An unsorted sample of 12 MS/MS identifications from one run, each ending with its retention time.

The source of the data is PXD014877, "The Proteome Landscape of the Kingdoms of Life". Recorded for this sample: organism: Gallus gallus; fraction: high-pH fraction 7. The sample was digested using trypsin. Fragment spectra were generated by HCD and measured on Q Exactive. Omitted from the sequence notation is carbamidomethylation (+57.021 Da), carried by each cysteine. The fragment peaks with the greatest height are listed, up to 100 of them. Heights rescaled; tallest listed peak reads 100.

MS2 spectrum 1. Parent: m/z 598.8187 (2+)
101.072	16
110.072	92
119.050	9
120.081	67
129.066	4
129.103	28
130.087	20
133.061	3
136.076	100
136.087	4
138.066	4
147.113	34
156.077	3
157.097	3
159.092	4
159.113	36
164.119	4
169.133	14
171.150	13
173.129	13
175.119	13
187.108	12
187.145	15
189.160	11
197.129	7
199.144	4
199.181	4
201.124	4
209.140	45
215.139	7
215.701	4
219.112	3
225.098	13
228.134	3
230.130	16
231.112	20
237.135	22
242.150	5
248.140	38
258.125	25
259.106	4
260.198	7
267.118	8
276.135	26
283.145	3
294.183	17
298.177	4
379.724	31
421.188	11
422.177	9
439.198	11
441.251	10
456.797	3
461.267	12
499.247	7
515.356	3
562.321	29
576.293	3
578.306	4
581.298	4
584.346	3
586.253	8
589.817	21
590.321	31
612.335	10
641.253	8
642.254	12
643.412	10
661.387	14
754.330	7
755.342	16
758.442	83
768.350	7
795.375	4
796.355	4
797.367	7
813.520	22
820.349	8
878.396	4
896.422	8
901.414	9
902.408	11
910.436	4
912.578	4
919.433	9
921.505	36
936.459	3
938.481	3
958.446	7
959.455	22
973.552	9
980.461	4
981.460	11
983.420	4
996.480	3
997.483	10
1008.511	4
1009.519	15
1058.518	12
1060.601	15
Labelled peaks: 147.113 = y1 +K, 260.198 = y2 +L, 461.267 = y4 +SN, 562.321 = y5 +T, 661.387 = y6 +V, 758.442 = y7 +P, 379.724 = y7(2+), 921.505 = y8 +Y, 276.135 = b2 +QF, 439.198 = b3 +Y, 129.103 = y1-H2O, 130.087 = y1-NH3, 258.125 = b2-H2O, 259.106 = b2-NH3, 421.188 = b3-H2O, 919.433 = b8-H2O, 101.072 = a1, 248.140 = a2, 589.817 = precursor-H2O(2+), 169.133 = internal PV-CO, 173.129 = internal VT-CO, 197.129 = internal PV, 201.124 = internal VT, 228.134 = internal NL, 298.177 = internal PVT, 612.335 = internal PVTSNL, 120.081 = imm. F, 136.076 = imm. Y
ID: QFYPVTSNLK (near certain)
RT (min): 94.3

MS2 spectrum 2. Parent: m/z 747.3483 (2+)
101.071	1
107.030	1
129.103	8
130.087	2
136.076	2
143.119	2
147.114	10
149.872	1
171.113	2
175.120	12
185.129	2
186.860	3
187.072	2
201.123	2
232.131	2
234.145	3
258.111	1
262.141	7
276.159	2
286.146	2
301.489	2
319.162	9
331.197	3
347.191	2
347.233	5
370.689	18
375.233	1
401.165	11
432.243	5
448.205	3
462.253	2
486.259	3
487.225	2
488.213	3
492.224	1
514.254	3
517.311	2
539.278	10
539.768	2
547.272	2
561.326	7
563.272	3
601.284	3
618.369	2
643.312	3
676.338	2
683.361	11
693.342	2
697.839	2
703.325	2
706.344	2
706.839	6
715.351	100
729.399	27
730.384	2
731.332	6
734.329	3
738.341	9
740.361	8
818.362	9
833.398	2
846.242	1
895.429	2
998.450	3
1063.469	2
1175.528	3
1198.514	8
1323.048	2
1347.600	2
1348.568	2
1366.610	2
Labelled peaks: 147.114 = y1 +K, 262.141 = y2 +D, 319.162 = y3 +G, 432.243 = y4 +I, 676.338 = y6 +PM[Oxidation], 286.146 = b2 +RE, 731.332 = b7, 818.362 = b8 +S, 1175.528 = b11 +PM[Oxidation]I, 1347.600 = b13 +GD, 129.103 = y1-H2O, 130.087 = y1-NH3, 401.165 = b8-NH3(2+), 998.450 = b10-CH4SO, 715.351 = precursor-CH4SO(2+), 738.341 = precursor-H2O(2+)
ID: REGTGTESPM[Oxidation]IGDK (near certain)
RT (min): 33.8

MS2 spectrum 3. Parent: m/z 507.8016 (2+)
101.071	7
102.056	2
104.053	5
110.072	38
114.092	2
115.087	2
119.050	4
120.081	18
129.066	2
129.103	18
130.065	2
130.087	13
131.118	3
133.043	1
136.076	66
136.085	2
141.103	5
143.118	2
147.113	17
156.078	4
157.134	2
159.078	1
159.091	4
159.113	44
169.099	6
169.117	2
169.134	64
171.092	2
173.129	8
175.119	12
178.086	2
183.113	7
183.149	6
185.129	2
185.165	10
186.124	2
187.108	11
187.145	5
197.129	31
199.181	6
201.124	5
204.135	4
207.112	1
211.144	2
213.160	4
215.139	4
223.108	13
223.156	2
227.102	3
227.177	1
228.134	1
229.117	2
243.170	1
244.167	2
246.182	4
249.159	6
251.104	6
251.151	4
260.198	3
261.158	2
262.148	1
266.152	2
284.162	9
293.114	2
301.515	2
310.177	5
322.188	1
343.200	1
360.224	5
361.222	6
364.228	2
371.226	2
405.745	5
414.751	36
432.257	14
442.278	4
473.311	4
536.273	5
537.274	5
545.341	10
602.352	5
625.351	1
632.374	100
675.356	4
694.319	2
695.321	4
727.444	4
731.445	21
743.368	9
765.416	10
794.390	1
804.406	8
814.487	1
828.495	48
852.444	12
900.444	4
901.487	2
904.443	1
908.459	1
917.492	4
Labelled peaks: 175.119 = y1 +R, 361.222 = y3 +VS, 432.257 = y4 +A, 545.341 = y5 +I, 632.374 = y6 +S, 731.445 = y7 +V, 828.495 = y8 +P, 414.751 = y8(2+), 187.108 = b2 +SV, 284.162 = b3 +P, 405.745 = y8-H2O(2+), 169.099 = b2-H2O, 266.152 = b3-H2O, 159.113 = a2
ID: SVPVSIAVSR (near certain)
RT (min): 86.9

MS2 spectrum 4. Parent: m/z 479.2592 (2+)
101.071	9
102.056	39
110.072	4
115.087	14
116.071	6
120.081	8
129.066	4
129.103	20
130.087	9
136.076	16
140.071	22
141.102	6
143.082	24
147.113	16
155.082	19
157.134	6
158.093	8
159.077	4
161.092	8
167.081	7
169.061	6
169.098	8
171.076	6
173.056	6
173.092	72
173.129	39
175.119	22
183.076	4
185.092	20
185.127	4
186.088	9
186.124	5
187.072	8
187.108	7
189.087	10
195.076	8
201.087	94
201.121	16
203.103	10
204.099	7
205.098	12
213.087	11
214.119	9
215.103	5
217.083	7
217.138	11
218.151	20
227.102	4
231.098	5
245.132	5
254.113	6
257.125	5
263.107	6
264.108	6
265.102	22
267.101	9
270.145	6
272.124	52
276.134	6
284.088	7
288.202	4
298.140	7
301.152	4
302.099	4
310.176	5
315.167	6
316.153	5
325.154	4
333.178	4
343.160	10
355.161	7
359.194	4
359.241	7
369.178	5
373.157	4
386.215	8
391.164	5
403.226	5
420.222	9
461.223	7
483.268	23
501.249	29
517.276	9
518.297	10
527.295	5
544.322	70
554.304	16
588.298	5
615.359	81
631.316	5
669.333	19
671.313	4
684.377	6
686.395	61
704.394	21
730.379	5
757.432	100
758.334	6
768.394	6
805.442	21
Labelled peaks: 175.119 = y1 +R, 288.202 = y2 +L, 359.241 = y3 +A, 544.322 = y5 +GQ, 615.359 = y6 +A, 686.395 = y7 +A, 757.432 = y8 +A, 201.087 = b2 +AE, 272.124 = b3 +A, 343.160 = b4 +A, 158.093 = y1-NH3, 527.295 = y5-NH3, 183.076 = b2-H2O, 254.113 = b3-H2O, 325.154 = b4-H2O, 173.092 = a2, 315.167 = a4, 115.087 = internal AA-CO, 129.066 = internal AG, 143.082 = internal AA, 157.134 = internal AL-CO, 185.127 = internal AL, 186.088 = internal GQ, 214.119 = internal AAA, 257.125 = internal AGQ, 101.071 = imm. Q, 102.056 = imm. E
ID: AEAAAGQALR (near certain)
RT (min): 33.3

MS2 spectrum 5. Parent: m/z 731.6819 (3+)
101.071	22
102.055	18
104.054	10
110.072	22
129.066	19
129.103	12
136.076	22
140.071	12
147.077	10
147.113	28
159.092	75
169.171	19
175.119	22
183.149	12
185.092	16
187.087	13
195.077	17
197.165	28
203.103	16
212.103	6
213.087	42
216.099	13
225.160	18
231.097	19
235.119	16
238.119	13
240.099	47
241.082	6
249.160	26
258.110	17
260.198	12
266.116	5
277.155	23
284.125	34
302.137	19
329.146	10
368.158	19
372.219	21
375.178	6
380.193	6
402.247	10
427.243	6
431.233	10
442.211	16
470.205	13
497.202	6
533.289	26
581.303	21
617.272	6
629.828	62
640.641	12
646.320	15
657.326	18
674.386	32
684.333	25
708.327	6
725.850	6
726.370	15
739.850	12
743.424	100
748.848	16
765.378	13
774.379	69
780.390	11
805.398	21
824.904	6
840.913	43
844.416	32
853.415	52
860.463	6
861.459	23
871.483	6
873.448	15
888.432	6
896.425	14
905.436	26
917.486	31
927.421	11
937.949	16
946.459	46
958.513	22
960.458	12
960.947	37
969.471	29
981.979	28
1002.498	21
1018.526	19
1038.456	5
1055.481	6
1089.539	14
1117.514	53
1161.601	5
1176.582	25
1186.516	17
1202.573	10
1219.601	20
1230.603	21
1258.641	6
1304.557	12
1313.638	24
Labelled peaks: 175.119 = y1 +R, 402.247 = y3 +VQ, 533.289 = y4 +M, 743.424 = y6 +PI, 372.219 = y6(2+), 871.483 = y7 +Q, 958.513 = y8 +S, 1089.539 = y9 +M, 1176.582 = y10 +S, 1313.638 = y11 +H, 657.326 = y11(2+), 725.850 = y12(2+) +H, 774.379 = y13(2+) +P, 824.904 = y14(2+) +T, 853.415 = y15(2+) +G, 946.459 = y16(2+) +W, 981.979 = y17(2+) +A, 231.097 = b2 +ET, 302.137 = b3 +A, 765.378 = y13-H2O(2+), 844.416 = y15-H2O(2+), 937.949 = y16-NH3(2+), 213.087 = b2-H2O, 284.125 = b3-H2O, 470.205 = b4-H2O, 1304.557 = b12-H2O, 102.055 = a1, 203.103 = a2, 216.099 = internal SQ, 235.119 = internal PH, 442.211 = internal WGTP, 101.071 = imm. Q, 104.054 = imm. M, 110.072 = imm. H, 159.092 = imm. W
ID: ETAWGTPHHSMSQPIMVQR (near certain)
RT (min): 86.9

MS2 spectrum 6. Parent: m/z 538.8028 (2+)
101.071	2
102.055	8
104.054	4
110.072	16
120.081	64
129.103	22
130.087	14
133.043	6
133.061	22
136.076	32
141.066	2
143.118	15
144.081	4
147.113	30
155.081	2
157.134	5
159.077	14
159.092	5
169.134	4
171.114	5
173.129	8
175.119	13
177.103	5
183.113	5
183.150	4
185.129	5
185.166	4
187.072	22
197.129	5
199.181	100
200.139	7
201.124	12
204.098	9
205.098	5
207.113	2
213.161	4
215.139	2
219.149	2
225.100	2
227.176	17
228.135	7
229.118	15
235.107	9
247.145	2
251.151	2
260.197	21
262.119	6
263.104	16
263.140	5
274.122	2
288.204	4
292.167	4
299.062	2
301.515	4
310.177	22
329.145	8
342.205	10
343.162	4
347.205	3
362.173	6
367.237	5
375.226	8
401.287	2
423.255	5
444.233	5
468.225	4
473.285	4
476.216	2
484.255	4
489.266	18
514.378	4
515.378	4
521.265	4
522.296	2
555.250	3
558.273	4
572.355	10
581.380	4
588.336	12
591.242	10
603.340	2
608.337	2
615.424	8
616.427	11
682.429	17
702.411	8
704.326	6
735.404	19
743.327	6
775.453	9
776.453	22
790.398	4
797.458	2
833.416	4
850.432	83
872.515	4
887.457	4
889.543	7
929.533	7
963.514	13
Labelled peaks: 147.113 = y1 +K, 260.197 = y2 +L, 375.226 = y3 +D, 735.404 = y6 +FVN, 850.432 = y7 +D, 963.514 = y8 +I, 227.176 = b2 +LI, 342.205 = b3 +D, 588.336 = b5 +FV, 129.103 = y1-H2O, 130.087 = y1-NH3, 199.181 = a2, 201.124 = internal ID-CO, 219.149 = internal FV-CO, 229.118 = internal ID, 235.107 = internal DF-CO, 247.145 = internal FV, 263.104 = internal DF, 329.145 = internal VND, 343.162 = internal NDL, 362.173 = internal DFV, 476.216 = internal DFVN, 120.081 = imm. F
ID: LIDFVNDLK (very likely)
RT (min): 139.4

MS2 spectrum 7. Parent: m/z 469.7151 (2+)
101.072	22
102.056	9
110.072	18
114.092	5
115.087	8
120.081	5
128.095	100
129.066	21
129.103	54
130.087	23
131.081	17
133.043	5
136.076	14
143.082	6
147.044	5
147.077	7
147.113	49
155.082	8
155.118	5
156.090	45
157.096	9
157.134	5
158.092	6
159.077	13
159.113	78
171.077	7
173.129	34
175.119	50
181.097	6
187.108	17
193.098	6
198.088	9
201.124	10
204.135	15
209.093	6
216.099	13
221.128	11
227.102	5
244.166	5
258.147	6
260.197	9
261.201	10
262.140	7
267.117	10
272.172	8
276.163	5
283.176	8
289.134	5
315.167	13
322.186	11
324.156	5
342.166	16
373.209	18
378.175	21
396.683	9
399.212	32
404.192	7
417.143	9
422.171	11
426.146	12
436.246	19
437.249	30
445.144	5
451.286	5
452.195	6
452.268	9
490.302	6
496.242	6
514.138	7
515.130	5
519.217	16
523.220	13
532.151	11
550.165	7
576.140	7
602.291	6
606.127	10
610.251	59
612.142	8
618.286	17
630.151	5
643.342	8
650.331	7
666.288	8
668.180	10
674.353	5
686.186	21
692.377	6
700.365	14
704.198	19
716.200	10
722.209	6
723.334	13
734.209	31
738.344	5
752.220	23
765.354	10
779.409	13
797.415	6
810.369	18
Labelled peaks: 147.113 = y1 +K, 262.140 = y2 +D, 422.171 = y3 +C, 523.220 = y4 +T, 610.251 = y5 +S, 723.334 = y6 +L, 810.369 = y7 +S, 129.066 = b2 +GA, 216.099 = b3 +S, 129.103 = y1-H2O, 130.087 = y1-NH3, 396.683 = y7-H2O(2+), 198.088 = b3-H2O, 101.072 = a2, 133.043 = imm. C(cam)
ID: GASLSTCDK (near certain)
RT (min): 26.1

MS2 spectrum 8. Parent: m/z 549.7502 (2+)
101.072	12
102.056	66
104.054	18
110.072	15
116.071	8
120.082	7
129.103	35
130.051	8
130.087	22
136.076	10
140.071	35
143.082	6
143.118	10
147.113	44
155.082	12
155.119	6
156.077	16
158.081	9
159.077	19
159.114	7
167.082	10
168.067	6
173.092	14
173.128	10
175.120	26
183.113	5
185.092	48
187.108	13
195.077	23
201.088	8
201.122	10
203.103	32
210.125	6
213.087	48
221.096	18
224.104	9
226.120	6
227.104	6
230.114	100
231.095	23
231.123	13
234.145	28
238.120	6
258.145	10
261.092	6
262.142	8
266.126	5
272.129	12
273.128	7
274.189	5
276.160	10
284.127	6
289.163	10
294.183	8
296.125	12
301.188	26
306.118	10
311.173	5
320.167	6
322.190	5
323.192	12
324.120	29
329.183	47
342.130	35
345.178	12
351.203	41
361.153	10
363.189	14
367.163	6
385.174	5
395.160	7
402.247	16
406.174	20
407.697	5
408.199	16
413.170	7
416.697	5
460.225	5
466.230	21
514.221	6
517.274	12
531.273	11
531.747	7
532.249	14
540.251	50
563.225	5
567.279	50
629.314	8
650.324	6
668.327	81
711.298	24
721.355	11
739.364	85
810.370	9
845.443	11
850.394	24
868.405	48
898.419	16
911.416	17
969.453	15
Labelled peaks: 147.113 = y1 +K, 294.183 = y2 +F, 351.203 = y3 +G, 466.230 = y4 +D, 567.279 = y5 +T, 668.327 = y6 +T, 739.364 = y7 +A, 868.405 = y8 +E, 969.453 = y9 +T, 231.095 = b2 +ET, 129.103 = y1-H2O, 130.087 = y1-NH3, 721.355 = y7-H2O, 850.394 = y8-H2O, 213.087 = b2-H2O, 342.130 = b3-H2O, 413.170 = b4-H2O, 514.221 = b5-H2O, 102.056 = a1, 203.103 = a2, 120.082 = imm. F
ID: ETEATTDGFK (near certain)
RT (min): 40.0

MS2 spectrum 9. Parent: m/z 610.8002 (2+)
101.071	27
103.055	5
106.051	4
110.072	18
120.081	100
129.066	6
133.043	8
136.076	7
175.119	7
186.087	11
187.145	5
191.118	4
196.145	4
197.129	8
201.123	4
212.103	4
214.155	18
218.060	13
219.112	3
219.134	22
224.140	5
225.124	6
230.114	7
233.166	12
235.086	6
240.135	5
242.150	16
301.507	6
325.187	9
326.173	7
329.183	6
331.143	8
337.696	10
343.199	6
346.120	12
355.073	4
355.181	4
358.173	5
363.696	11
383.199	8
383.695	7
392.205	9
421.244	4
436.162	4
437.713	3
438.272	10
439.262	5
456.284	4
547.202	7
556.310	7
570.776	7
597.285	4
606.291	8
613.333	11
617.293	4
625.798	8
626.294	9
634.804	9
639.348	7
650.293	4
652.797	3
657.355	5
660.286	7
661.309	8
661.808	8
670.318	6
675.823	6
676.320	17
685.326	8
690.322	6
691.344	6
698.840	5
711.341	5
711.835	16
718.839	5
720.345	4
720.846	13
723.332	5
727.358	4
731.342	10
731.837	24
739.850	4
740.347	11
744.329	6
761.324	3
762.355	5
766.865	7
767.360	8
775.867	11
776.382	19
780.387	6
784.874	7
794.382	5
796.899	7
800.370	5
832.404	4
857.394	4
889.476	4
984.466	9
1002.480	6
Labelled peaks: 106.051 = y1 +S, 219.134 = y2 +L, 242.150 = b2 +QI, 343.199 = b3 +T, 456.284 = b4 +I, 657.355 = b6 +SN, 1002.480 = b9 +CGQ, 201.123 = y2-H2O, 329.183 = y3-H2O, 660.286 = y6-H2O, 224.140 = b2-H2O, 225.124 = b2-NH3, 325.187 = b3-H2O, 326.173 = b3-NH3, 438.272 = b4-H2O, 439.262 = b4-NH3, 639.348 = b6-H2O, 800.370 = b7-NH3, 857.394 = b8-NH3, 984.466 = b9-H2O, 101.071 = a1, 214.155 = a2, 346.120 = internal CGQ, 133.043 = imm. C(cam)
ID: QITISNCGQLS (near certain)
Probably mixed in: GCLLYGPPGTGK (2+, m/z 610.31): 218.060 = b2, 331.143 = b3, 556.310 = y6, 613.333 = y7, 889.476 = y9
RT (min): 87.7

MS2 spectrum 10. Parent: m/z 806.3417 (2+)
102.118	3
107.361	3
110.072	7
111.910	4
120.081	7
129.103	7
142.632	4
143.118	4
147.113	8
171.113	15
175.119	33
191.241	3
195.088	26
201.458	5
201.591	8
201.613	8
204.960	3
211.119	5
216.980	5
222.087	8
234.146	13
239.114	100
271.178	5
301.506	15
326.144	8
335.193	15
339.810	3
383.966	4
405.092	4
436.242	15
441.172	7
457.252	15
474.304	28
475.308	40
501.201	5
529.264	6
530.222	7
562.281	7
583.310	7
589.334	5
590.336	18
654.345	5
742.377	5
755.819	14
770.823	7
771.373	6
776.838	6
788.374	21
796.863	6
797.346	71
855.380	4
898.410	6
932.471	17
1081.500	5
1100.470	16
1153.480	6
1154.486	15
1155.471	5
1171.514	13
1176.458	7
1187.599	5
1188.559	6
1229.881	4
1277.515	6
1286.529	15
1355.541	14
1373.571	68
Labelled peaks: 147.113 = y1 +K, 234.146 = y2 +S, 335.193 = y3 +T, 436.242 = y4 +T, 583.310 = y5 +F, 654.345 = y6 +A, 898.410 = y8 +DE, 1100.470 = y10 +SD, 1171.514 = y11 +A, 1286.529 = y12 +D, 1373.571 = y13 +S, 755.819 = y14(2+) +H, 239.114 = b2 +TH, 326.144 = b3 +S, 441.172 = b4 +D, 1176.458 = b11, 129.103 = y1-H2O, 1154.486 = y11-NH3, 211.119 = a2, 797.346 = precursor-H2O(2+), 110.072 = imm. H, 120.081 = imm. F
ID: THSDASDDEAFTTSK (near certain)
RT (min): 37.3

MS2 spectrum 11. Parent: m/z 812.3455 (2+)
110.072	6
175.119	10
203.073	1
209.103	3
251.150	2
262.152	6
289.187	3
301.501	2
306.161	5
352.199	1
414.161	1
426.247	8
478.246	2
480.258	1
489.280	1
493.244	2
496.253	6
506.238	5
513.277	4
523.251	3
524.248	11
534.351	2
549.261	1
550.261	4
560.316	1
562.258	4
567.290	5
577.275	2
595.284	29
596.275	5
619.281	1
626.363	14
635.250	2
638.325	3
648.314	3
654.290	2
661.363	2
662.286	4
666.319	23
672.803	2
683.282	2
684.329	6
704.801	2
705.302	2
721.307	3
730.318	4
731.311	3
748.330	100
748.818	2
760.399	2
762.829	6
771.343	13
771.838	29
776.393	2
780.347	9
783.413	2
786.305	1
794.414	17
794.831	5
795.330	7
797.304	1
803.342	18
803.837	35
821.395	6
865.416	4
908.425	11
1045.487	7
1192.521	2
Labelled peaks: 175.119 = y1 +R, 489.280 = y4 +NTV, 560.316 = y5 +A, 661.363 = y6 +T, 821.395 = y7 +C, 908.425 = y8 +S, 1045.487 = y9 +H, 523.251 = y9(2+), 1192.521 = y10 +M[Oxidation], 704.801 = y12(2+) +SE, 672.803 = y12-CH4SO(2+), 414.161 = b4-H2O, 780.347 = precursor-CH4SO(2+), 803.342 = precursor-H2O(2+), 803.837 = precursor-NH3(2+), 110.072 = imm. H, 705.302 = y12(2+) isotope
ID: QSSEM[Oxidation]HSCTANTVR (near certain)
RT (min): 22.6

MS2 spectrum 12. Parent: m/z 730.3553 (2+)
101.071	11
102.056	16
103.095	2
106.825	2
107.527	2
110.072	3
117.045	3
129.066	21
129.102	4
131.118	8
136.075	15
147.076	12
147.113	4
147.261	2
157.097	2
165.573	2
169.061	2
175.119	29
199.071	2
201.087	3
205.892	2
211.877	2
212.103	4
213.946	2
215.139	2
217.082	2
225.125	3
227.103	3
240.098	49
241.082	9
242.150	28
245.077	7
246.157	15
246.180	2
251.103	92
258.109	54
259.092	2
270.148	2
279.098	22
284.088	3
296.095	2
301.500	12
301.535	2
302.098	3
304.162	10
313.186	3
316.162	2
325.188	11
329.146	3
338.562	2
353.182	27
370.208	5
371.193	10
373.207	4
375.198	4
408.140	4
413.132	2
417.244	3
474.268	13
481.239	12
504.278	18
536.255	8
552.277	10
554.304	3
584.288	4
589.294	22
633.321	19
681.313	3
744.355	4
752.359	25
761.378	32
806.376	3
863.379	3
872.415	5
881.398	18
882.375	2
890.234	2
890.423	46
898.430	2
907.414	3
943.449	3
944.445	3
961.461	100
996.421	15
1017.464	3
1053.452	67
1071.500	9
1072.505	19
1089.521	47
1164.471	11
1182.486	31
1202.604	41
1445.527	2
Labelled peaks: 175.119 = y1 +R, 304.162 = y2 +E, 417.244 = y3 +L, 504.278 = y4 +S, 633.321 = y5 +E, 761.378 = y6 +Q, 890.423 = y7 +E, 961.461 = y8 +A, 481.239 = y8(2+), 1089.521 = y9 +Q, 1202.604 = y10 +L, 258.109 = b2 +EQ, 371.193 = b3 +L, 744.355 = y6-NH3, 872.415 = y7-H2O, 943.449 = y8-H2O, 1071.500 = y9-H2O, 536.255 = y9-H2O(2+), 240.098 = b2-H2O, 241.082 = b2-NH3, 353.182 = b3-H2O, 552.277 = b5-H2O, 102.056 = a1, 199.071 = internal ES-H2O, 201.087 = internal AE, 217.082 = internal ES, 242.150 = internal QL, 313.186 = internal LQA, 329.146 = internal QAE, 370.208 = internal QLQ, 101.071 = imm. Q, 944.445 = y8-H2O isotope
ID: EQLQAEQESLER (near certain)
RT (min): 62.3